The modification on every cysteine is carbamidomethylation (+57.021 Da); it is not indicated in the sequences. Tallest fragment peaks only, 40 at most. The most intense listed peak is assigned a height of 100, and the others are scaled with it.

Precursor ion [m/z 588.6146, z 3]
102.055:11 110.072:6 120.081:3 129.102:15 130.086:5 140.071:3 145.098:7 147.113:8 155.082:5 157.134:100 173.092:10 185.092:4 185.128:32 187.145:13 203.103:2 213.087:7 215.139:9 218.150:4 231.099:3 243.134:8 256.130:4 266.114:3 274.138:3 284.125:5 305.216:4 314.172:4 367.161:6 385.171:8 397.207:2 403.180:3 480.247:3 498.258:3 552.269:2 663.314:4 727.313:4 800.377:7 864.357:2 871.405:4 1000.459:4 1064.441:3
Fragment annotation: Imm-E = 102.055; Imm-H = 110.072; y(1)-H2O+ = 129.102; y(1)-NH3+ = 130.086; internal-TA-CO = 145.098; y(1)+ = 147.113; internal-TA-H2O = 155.082; a(2)+ = 157.134; internal-TA = 173.092; b(2)+ = 185.128; internal-TI-CO = 187.145; internal-ET-CO = 203.103; internal-ET-H2O = 213.087; internal-TI = 215.139; y(2)+ = 218.150; internal-ET = 231.099; internal-LE = 243.134; internal-TAT-H2O = 256.130; internal-TAT = 274.138; b(3)+ = 314.172; b(4)-H2O+ = 397.207; internal-ETAT = 403.180; y(6)-CH4SO+ = 663.314; y(6)+ = 727.313; y(7)-CH4SO+ = 800.377; y(8)-CH4SO+ = 871.405; y(9)+ = 1064.441
Match: ALETATIEAHTNM[+15.9949]M[+15.9949]AK
Certainty: 0.90
Elemental formula: C72H122N20O27S2
Monoisotopic mass: 1762.8230 Da
Mass error: -0.6 ppm
Share of listed intensity explained: 85%
Bond coverage: 6 of 15
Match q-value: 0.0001
Source protein: ABC transporter substrate-binding protein (H16_A3688, Q0K5H6)
Protein positions: 281-296
Organism: Cupriavidus necator
Stretches of unproven order: A1-L2, T4-I7, E8-H10, T11-M14

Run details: Taxon: Cupriavidus necator H16. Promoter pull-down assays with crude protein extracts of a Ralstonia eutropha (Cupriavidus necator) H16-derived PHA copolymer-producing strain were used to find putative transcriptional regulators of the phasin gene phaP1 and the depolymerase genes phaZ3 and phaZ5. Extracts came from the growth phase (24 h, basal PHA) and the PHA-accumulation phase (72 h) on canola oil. Experimental condition: strain: Re2058/pCB113 (derived from H16); material: promoter pull-down eluate from crude protein extract; medium: mineral salts medium with canola oil and urea; treatment: promoter DNA pull-down. Protease: trypsin. Instrument used: Q Exactive HF. Fragments with a clear isotope pattern were recalculated as singly charged ions.